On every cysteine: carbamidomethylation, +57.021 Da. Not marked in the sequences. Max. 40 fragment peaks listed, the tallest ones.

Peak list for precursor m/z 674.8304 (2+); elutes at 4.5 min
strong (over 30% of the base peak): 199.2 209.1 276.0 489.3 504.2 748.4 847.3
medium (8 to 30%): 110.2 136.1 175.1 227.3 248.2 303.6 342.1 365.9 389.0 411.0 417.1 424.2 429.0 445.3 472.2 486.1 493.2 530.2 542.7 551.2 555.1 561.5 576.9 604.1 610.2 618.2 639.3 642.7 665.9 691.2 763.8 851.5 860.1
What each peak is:
- 175.1: y1
- 199.2: a2
- 209.1: b2-18
- 227.3: b2
- 342.1: b3
- 424.2: y8(2+)
- 472.2: y4-17
- 489.3: y4
- 504.2: y9(2+)
- 604.1: y5
- 618.2: y11(2+)
- 665.9: precursor-18(2+)
- 691.2: y6
- 748.4: y7
- 847.3: y8
Proposed sequence: IIDCVGSDGKER (very high, 99%)
Modifications: only the fixed ones
Elemental formula: C54H93N17O21S
Monoisotopic mass: 1347.6453 Da
Error: +0.7 ppm
Explained intensity: 58%
Backbone bonds with an ion: 9 of 11
Observed mass: 1347.646 Da
Stretches of unproven order: G9-E11

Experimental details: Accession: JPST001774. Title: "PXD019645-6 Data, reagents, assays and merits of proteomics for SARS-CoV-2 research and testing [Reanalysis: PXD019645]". Cell line lysates digested to peptides, analysed on an Orbitrap Fusion Lumos; includes stable isotope labelled and PRM assays; these runs are reprocessed search results. Digestion of the proteins employed trypsin. The measurements were made on Orbitrap Fusion Lumos. Fragments were measured at unit resolution, so match them within 0.5 m/z.